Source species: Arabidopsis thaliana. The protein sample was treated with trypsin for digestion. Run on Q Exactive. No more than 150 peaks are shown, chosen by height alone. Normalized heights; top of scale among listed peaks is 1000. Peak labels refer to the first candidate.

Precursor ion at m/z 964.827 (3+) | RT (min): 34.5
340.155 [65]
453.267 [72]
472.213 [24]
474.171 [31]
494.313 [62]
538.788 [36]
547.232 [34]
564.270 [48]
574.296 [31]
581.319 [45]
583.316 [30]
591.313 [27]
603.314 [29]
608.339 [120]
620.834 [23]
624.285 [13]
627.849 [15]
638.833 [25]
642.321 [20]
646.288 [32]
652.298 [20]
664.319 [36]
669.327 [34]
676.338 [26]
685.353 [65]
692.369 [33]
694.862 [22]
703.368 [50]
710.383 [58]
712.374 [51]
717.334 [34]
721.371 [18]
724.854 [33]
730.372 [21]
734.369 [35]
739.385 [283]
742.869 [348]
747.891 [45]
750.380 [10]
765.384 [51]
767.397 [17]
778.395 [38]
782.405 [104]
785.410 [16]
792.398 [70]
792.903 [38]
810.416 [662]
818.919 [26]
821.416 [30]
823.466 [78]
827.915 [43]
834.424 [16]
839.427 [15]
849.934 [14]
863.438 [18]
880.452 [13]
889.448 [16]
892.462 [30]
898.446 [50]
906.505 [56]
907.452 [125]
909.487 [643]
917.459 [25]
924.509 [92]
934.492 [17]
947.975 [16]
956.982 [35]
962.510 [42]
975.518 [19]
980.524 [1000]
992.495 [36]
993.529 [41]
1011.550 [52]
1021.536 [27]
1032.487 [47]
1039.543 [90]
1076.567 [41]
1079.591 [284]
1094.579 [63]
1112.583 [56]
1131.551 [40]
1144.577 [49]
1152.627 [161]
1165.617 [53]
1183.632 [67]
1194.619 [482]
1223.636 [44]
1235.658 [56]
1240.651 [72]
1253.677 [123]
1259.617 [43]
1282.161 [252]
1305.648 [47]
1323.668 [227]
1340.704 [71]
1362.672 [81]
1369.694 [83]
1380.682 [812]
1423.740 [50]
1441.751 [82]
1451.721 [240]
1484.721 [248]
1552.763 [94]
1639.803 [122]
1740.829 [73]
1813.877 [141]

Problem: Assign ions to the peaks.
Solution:
| m/z | ion |
|---|---|
| 608.339 | y5 |
| 739.385 | y6 |
| 810.416 | y7 |
| 909.487 | y8 |
| 980.524 | y9 |
| 1079.591 | y10 |
| 1194.619 | y11 |
| 1323.668 | y12 |
| 1380.682 | y13 |
| 1451.721 | y14 |
| 1552.763 | y15 |
| 1639.803 | y16 |
| 1740.829 | y17 |
| 1112.583 | y21++ |
| 1282.161 | y24++ |
| 669.327 | b6 |
| 782.405 | b7 |
| 1039.543 | b9 |
| 1152.627 | b10 |
| 1253.677 | b11 |
| 1340.704 | b12 |
| 1441.751 | b13 |
| 721.371 | b13++ |
| 785.410 | b15++ |
| 849.934 | b16++ |
| 1813.877 | b17 |
| 907.452 | b17++ |
| 956.982 | b18++ |
| 992.495 | b19++ |
| 591.313 | y5-NH3 |
| 792.398 | y7-H2O |
| 892.462 | y8-NH3 |
| 962.510 | y9-H2O |
| 1305.648 | y12-H2O |
| 1362.672 | y13-H2O |
| 652.298 | b6-NH3 |
| 765.384 | b7-NH3 |
| 1021.536 | b9-H2O |
| 1235.658 | b11-H2O |
| 1423.740 | b13-H2O |
| 712.374 | b13-H2O++ |
| 747.891 | b14-H2O++ |
| 898.446 | b17-H2O++ |
| 947.975 | b18-H2O++ |
| 1011.550 | a9 |
| 710.383 | internal PQNLKE |

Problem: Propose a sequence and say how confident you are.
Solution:
1. SLEPQNLKELTSTAGEDVAVAMNTFVK - confident

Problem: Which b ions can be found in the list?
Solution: b6, b7, b9, b10, b11, b12, b13, b15, b16, b17, b18 and b19.

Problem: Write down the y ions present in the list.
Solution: y5, y6, y7, y8, y9, y10, y11, y12, y13, y14, y15, y16, y17, y21 and y24.